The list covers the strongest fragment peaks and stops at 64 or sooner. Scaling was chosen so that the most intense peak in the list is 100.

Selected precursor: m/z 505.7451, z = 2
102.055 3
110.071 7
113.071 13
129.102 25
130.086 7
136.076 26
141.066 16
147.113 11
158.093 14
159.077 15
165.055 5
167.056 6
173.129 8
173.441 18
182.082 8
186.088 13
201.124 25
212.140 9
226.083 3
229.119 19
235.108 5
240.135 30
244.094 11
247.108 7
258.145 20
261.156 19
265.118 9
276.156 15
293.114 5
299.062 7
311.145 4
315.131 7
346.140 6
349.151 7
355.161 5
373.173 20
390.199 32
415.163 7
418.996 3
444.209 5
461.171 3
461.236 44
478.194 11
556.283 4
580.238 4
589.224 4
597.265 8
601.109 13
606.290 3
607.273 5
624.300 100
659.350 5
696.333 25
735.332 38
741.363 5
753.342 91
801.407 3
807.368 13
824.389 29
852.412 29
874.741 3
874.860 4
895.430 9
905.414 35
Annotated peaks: 102.055: immonium E; 129.102: y1-H2O; 130.086: y1-NH3; 136.076: immonium Y; 141.066: b2-H2O; 147.113: y1; 158.093: AN-CO internal; 159.077: b2; 173.129: TV-CO internal; 186.088: AN internal; 201.124: TV internal; 226.083: NE-H2O internal; 229.119: VE internal; 235.108: YA internal; 240.135: b3-H2O; 244.094: NE internal; 258.145: b3; 265.118: EY-CO internal; 276.156: y2; 293.114: EY internal; 315.131: ANE internal; 349.151: YAN internal; 373.173: y3-NH3; 390.199: y3; 444.209: y4-NH3; 461.236: y4; 478.194: EYAN internal; 606.290: y5-H2O; 607.273: y5-NH3; 624.300: y5; 735.332: b7; 753.342: y6; 852.412: y7
Peptide: GTVEYANEK
Estimated confidence: 99%
Runners-up: none found
Formula: C43H67N11O17
Calculated monoisotopic mass: 1009.4716 Da
Cleavages seen: 7 of 8
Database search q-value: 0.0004
Protein's organism: Homo sapiens
Neutral mass: 1009.476 Da
Order taken from the database: G1-T2

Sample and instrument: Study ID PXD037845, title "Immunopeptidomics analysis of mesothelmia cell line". Source species: Homo sapiens. Sample preparation did not include digestion with a protease. Which instrument? Orbitrap Fusion.